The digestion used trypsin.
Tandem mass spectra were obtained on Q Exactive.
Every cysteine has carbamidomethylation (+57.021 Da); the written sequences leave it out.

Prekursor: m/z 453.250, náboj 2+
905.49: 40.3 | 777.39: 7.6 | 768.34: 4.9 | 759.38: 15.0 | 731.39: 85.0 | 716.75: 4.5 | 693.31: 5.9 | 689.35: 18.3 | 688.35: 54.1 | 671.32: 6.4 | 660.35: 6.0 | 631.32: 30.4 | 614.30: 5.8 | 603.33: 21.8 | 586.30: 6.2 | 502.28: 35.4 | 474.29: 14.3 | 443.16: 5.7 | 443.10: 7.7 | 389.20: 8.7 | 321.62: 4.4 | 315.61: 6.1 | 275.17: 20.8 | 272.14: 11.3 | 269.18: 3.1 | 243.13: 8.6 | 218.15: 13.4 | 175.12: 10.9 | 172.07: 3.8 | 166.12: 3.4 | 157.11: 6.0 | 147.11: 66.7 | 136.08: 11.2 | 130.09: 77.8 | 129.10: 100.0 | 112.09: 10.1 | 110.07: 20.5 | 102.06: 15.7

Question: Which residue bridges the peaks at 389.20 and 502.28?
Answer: The separation is 113.08, consistent with leucine or isoleucine (L/I) at residue mass 113.08.

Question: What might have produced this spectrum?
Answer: RMTLEGAK
Reliability: near certain

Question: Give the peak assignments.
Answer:
ion	m/z
imm. E	102.06
imm. R-NH3	112.09
y_1-H2O+	129.10
y_1-NH3+	130.09
y_1+	147.11
y_2+	218.15
b_4-NH3++	243.13
y_3+	275.17
b_3+	389.20
a_4+	474.29
b_4+	502.28
a_5+	603.33
b_5-NH3+	614.30
b_5+	631.32
a_6+	660.35
b_6-NH3+	671.32
b_6+	688.35
a_7+	731.39
b_7+	759.38
p+	905.49

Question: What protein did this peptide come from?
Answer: Pyridine nucleotide-disulfide oxidoreductase (TPHV1_200039, A0A0B7GSX9, Treponema phagedenis), residues 170 to 177 (not unique: other genes encoding it, 3).

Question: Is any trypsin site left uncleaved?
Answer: Yes; the enzyme missed 1, after R1.